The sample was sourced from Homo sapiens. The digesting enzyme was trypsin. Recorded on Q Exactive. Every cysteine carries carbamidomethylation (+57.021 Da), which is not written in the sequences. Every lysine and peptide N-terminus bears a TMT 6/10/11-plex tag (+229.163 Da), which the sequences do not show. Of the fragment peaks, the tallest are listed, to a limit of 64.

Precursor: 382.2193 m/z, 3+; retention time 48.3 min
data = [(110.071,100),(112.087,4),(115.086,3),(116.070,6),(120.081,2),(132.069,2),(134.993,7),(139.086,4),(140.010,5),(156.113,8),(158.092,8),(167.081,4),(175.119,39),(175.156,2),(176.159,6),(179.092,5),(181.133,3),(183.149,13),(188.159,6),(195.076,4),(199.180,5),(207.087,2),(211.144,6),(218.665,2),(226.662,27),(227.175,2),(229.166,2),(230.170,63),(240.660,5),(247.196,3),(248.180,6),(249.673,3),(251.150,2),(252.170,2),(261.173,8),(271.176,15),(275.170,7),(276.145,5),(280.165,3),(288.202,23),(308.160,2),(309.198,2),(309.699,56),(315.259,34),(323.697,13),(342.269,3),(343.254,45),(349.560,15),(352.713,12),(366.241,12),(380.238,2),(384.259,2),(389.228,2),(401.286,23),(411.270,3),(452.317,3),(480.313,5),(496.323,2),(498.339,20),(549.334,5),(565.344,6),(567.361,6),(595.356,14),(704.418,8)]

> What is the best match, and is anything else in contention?
IHS[+79.9663]PIIR
Confidence in the match: 99%
Could also be: -

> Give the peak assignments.
y1 +R (175.12), y2 +I (288.20), y3 +I (401.29), y4 +P (498.34), y4^2 (249.67), b1 +I (343.25), b2 +H (480.31), b2^2 (240.66), y1-17 (158.09), y2-17 (271.18), y3-17 (384.26), y5-98 (567.36), y6-98 (704.42), y6-98^2 (352.71), b3-98 (549.33), b3-98^2 (275.17), b4-98^2 (323.70), b5-98^2 (380.24), a1 (315.26), a2 (452.32), p-98^3 (349.56), internal PI-28 (183.15), internal II-28 (199.18), internal PI (211.14), internal II (227.18), immonium H (110.07), immonium R-17 (112.09), intact tag (230.17)

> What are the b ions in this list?
b1 and b2.

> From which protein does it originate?
Bromodomain-containing protein 4 (BRD4, O60885), residues 1115 to 1121.

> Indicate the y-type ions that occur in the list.
y1, y2, y3 and y4.

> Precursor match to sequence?
The expected m/z is 382.2196, making the error -0.7 ppm.